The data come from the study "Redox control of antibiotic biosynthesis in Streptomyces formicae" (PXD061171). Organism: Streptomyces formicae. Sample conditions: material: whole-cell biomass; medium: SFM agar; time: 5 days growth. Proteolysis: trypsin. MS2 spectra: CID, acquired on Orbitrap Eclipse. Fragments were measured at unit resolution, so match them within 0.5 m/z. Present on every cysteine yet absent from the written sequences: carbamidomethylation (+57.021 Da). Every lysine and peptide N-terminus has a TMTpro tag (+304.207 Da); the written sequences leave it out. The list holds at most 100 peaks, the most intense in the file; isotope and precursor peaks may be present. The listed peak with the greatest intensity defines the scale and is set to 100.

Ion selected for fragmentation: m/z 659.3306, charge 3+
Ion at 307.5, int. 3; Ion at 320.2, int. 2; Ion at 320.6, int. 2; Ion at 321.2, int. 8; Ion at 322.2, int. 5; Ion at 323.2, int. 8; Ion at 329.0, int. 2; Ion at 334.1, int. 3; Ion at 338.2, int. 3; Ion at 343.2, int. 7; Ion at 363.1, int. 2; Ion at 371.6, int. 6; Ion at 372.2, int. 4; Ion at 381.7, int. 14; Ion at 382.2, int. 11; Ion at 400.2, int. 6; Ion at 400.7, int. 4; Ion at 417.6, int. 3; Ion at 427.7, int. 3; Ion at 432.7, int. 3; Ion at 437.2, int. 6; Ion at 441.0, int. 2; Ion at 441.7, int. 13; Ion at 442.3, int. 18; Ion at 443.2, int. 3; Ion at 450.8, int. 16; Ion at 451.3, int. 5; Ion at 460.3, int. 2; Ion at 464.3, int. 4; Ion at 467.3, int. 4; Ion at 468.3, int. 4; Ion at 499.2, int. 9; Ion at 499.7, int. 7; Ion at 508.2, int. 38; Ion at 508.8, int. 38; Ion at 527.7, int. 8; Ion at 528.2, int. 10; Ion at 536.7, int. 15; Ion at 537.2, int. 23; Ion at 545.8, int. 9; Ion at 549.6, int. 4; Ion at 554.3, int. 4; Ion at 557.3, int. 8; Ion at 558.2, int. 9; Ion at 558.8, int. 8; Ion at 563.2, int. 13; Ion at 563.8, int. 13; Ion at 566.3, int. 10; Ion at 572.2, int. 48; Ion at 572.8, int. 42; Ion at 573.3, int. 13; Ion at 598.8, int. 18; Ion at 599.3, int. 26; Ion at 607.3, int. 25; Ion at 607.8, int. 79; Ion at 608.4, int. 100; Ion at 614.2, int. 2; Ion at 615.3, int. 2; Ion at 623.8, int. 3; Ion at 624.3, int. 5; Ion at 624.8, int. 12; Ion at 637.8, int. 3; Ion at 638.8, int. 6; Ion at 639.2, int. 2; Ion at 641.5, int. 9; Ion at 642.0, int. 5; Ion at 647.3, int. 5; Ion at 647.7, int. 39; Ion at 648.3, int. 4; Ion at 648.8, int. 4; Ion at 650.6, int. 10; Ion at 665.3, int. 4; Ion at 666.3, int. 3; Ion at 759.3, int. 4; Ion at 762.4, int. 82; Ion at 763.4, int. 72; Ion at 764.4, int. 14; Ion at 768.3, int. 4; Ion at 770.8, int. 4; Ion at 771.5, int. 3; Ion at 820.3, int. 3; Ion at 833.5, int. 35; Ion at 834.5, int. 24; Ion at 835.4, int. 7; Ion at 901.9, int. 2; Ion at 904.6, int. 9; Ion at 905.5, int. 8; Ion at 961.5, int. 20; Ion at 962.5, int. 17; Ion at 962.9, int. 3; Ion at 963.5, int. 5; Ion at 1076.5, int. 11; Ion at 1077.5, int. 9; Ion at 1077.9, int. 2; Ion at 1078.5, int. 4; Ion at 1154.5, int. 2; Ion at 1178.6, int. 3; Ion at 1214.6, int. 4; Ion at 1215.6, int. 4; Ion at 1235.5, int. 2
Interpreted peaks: 321.2 y2-NH3, 338.2 y2, 381.7 y6²⁺, 437.2 y3, 442.3 b1, 443.2 b1 13C, 450.8 b7²⁺, 499.2 b8-H2O²⁺, 508.2 b8²⁺, 537.2 b9²⁺, 557.3 b2, 566.3 y4, 572.2 b10²⁺, 598.8 b11-H2O²⁺, 607.8 b11²⁺, 614.2 b3, 665.3 y5, 762.4 y6, 833.5 y7, 834.5 y7 13C, 904.6 y8, 961.5 y9, 1076.5 y10, 1077.5 y10 13C, 1214.6 b11
Assignment: HDGAGGTDGAAPVEVYR
Assignment confidence: 0.99
Alternatives: none
Mass error: -1.0 ppm
Share of listed intensity explained: 41%
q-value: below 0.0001
From protein: Putative peptidase (KY5_4292c, A0A291QBY5)
Measured neutral mass: 1974.970 Da